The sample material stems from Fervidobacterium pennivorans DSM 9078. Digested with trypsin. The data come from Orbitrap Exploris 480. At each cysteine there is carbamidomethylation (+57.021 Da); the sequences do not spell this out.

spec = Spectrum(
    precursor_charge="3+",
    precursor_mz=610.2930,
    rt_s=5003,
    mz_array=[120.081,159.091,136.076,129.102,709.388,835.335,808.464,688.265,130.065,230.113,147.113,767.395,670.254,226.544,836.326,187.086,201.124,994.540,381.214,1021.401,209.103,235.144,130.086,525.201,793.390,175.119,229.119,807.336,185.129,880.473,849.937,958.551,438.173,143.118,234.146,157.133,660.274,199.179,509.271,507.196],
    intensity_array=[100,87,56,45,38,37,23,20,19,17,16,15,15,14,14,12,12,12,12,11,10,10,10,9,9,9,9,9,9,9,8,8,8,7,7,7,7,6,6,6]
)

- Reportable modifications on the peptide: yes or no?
  No modifications to list.

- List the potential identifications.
  HANDSYFWVVTQFSK, 99%

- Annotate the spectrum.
  147.11,y1
234.15,y2
381.21,y3
509.27,y4
709.39,y6
808.46,y7
994.54,y8
209.10,b2
438.17,b4
525.20,b5
688.27,b6
835.34,b7
1021.40,b8
129.10,y1-H2O
130.09,y1-NH3
507.20,b5-H2O
670.25,b6-H2O
660.27,a6
201.12,VT internal
230.11,TQ internal
120.08,imm F
136.08,imm Y
159.09,imm W

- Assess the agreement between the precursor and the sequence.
  The calculated m/z comes out at 610.2933, for an error of -0.5 ppm.

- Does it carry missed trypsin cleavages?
  No.